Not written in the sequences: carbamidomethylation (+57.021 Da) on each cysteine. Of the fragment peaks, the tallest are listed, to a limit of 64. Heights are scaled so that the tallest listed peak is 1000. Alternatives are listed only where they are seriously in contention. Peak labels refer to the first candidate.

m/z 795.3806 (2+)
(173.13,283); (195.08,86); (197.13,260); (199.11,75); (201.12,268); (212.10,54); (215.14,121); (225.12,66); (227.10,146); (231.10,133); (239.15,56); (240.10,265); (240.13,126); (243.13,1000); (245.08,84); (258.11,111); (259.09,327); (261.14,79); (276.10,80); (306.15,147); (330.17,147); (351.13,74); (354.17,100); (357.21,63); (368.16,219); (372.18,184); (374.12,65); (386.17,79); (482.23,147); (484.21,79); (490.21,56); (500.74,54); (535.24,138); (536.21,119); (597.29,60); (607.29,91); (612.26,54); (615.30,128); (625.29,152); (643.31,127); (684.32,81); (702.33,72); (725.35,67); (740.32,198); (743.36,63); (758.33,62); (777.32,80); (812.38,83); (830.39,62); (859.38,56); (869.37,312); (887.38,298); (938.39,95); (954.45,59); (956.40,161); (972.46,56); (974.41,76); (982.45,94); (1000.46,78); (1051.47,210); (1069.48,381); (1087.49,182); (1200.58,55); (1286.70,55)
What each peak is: 261.14 = y2 +EL, 258.11 = b2 +EQ, 386.17 = b3 +Q, 643.31 = b5 +KE, 758.33 = b6 +D, 887.38 = b7 +E, 1000.46 = b8 +I, 500.74 = b8(2+), 1087.49 = b9 +S, 1200.58 = b10 +I, 243.13 = y2-18, 372.18 = y3-18, 240.10 = b2-18, 368.16 = b3-18, 625.29 = b5-18, 740.32 = b6-18, 869.37 = b7-18, 982.45 = b8-18, 1069.48 = b9-18, 535.24 = b9-18(2+), 859.38 = a7, 972.46 = a8, 173.13 = int(IS-28), 201.12 = int(IS), 231.10 = int(EE-28), 245.08 = int(ED), 259.09 = int(EE), 330.17 = int(EIS), 374.12 = int(EDE)
Best hit: EQQKEDEISIEEL (99%)
Elemental formula: C66H108N16O29
Share of listed intensity explained: 62%
Bonds covered: 9 of 12
Protein match: Zinc finger CCCH domain-containing protein 15 homolog (F27D4.4, Q93618)
Protein positions: 212-224
Precursor neutral mass: 1588.747 Da
Termini: one end was not made by the enzyme
Order taken from the database: E1-Q2, K4-E5, E12-L13

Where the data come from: Origin (species): Caenorhabditis elegans. Conditions of this sample: strain: syp-4::ha(ie29); gfp::cosa-1(meIs8); genotype: HA-tagged SYP-4, GFP-tagged COSA-1; material: meiotic nuclei from germline; time: young adult (48 hours after L1); medium: peptone-enriched nematode growth medium with E. coli OP50; treatment: bait: anti-HA antibody (SYP-4::HA); extract: anti-HA immunoprecipitation, in-gel digestion. Peptides were produced with chymotrypsin as the protease.